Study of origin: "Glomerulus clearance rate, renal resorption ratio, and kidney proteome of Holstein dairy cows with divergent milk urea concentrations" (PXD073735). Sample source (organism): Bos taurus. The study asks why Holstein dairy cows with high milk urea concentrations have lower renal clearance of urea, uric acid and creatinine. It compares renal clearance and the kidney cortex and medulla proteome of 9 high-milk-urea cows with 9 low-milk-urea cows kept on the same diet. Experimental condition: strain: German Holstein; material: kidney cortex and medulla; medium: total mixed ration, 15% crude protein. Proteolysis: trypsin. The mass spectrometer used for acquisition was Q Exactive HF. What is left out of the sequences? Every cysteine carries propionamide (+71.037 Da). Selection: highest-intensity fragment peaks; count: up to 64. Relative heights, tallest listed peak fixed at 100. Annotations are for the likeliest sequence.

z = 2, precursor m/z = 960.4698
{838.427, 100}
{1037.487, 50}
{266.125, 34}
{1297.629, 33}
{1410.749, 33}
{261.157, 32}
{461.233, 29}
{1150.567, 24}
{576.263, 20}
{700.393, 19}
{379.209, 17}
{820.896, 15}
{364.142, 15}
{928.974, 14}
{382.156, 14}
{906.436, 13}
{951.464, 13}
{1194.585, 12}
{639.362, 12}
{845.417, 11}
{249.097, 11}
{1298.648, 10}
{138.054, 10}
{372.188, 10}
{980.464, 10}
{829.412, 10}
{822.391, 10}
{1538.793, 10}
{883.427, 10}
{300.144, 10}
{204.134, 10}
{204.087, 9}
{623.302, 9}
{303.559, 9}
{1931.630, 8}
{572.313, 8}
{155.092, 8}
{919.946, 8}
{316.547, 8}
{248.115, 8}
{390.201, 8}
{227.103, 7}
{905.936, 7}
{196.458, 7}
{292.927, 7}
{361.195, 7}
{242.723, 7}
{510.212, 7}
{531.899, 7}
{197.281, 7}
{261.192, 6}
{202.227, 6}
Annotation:
- 838.427: y16^2
- 1037.487: y11
- 266.125: int HQ
- 1297.629: y13
- 1410.749: y14
- 261.157: y3
- 461.233: y5
- 1150.567: y12
- 576.263: y6
- 379.209: int HQL
- 364.142: b3-18
- 382.156: b3
- 906.436: y9-17
- 951.464: p-18^2
- 372.188: y4-18
- 980.464: y10
- 829.412: y16-18^2
- 822.391: y8
- 1538.793: y15
- 204.134: y2
- 623.302: b5
- 390.201: y4
- 510.212: b4
Ranked matches:
1. M[+15.9949]PHQLFIGGTFVDAEGGK: 0.99
Chemical formula: C86H130N22O26S | Backbone bonds with an ion: 13 of 17 | Protein's organism: Bos taurus | Measured neutral mass: 1918.925 Da | Residues the ladder does not order: M1-P2, G9-T10, F11-V12, G17-K18